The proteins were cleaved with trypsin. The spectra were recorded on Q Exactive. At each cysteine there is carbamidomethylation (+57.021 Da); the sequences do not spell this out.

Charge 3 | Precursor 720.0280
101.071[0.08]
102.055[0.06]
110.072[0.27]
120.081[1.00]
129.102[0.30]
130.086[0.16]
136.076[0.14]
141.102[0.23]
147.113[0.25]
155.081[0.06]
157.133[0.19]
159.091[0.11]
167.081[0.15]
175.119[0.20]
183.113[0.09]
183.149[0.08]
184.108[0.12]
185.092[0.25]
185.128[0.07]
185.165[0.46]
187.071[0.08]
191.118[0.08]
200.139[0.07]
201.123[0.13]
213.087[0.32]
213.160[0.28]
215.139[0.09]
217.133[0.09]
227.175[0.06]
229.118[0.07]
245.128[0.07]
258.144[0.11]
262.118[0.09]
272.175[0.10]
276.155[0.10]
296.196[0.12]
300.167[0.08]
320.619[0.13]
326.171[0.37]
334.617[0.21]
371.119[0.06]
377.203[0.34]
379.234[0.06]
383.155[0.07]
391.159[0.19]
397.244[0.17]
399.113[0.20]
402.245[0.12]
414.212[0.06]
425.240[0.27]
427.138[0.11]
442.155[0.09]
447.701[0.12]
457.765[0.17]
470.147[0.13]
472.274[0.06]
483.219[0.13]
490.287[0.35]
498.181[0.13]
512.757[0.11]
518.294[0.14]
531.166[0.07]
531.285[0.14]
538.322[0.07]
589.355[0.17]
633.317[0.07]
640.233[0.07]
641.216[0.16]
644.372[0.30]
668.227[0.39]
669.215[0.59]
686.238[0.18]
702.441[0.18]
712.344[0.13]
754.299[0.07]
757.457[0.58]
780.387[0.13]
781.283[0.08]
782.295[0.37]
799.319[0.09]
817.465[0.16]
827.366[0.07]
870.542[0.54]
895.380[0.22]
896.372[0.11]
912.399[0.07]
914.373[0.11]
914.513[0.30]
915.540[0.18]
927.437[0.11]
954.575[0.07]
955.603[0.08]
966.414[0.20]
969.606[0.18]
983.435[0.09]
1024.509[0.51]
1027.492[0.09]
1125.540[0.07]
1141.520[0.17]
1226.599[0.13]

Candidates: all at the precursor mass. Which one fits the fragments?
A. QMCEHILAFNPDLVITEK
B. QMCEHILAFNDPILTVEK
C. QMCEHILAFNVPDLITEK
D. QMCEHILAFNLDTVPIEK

Answer: A
Looking at matched b and y ions, we get 13 for A, 10 for B, 10 for C and 8 for D.

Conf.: firm
Identified fragments: 120.081 [F immonium] | 669.215 [b5-NH3] | 668.227 [b5-H2O] | 326.171 [int. PDL] | 782.295 [b6-NH3] | 490.287 [y4] | 377.203 [y3] | 914.513 [y8] | 129.102 [y1-H2O] | 425.240 [int. PDLV] | 110.072 [H immonium] | 147.113 [y1] | 895.380 [b7-NH3] | 334.617 [b5-H2O(2+)] | 966.414 [b8-NH3] | 391.159 [b6-H2O(2+)] | 686.238 [b5] | 702.441 [y6] | 457.765 [y8(2+)] | 589.355 [y5] | 817.465 [y7] | 130.086 [y1-NH3] | 483.219 [b8-H2O(2+)] | 447.701 [b7-H2O(2+)] | 258.144 [y2-H2O] | 427.138 [int. CEH] | 276.155 [y2] | 799.319 [b6] | 983.435 [b8] | 101.071 [a1] | 912.399 [b7] | 531.166 [b4-H2O] | 538.322 [int. PDLVI] | 102.055 [E immonium] | 472.274 [y4-H2O]